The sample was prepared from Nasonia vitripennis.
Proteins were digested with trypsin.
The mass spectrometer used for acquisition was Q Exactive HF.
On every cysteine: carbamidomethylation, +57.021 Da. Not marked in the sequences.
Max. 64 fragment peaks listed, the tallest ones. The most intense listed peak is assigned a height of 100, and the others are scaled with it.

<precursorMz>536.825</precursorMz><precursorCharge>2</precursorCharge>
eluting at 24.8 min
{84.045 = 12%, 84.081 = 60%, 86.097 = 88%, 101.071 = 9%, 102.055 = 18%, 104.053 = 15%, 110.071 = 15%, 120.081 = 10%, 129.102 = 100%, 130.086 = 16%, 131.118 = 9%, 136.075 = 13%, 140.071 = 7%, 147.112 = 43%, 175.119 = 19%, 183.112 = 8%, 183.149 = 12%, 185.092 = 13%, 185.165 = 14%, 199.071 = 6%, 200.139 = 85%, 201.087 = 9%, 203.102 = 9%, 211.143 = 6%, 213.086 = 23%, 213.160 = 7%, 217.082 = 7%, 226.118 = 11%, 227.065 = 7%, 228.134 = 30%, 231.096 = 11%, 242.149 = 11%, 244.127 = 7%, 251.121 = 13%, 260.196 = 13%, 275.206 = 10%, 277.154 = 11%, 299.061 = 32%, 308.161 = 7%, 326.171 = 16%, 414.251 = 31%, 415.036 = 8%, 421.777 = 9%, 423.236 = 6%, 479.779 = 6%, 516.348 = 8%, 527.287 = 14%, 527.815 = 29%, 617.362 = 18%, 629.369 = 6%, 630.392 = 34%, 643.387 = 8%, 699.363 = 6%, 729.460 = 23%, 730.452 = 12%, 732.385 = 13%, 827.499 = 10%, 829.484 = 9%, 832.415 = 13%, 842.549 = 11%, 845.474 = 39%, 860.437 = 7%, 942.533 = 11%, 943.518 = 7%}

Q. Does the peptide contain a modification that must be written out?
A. Modifications to report: none.

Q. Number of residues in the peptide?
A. It has 9 residues.

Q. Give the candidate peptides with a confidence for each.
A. ETLVNLQKK (90%)

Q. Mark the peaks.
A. 147.112 (y1), 275.206 (y2), 516.348 (y4), 630.392 (y5), 729.460 (y6), 842.549 (y7), 421.777 (y7^2), 231.096 (b2), 129.102 (y1-H2O), 130.086 (y1-NH3), 213.086 (b2-H2O), 326.171 (b3-H2O), 102.055 (a1), 203.102 (a2), 527.815 (precursor-H2O^2), 84.045 (E-H2O immonium), 84.081 (K-NH3 immonium), 86.097 (L/I immonium), 101.071 (Q immonium)

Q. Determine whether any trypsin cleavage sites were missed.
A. 1: after K8.

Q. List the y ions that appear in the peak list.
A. y1, y2, y4, y5, y6 and y7.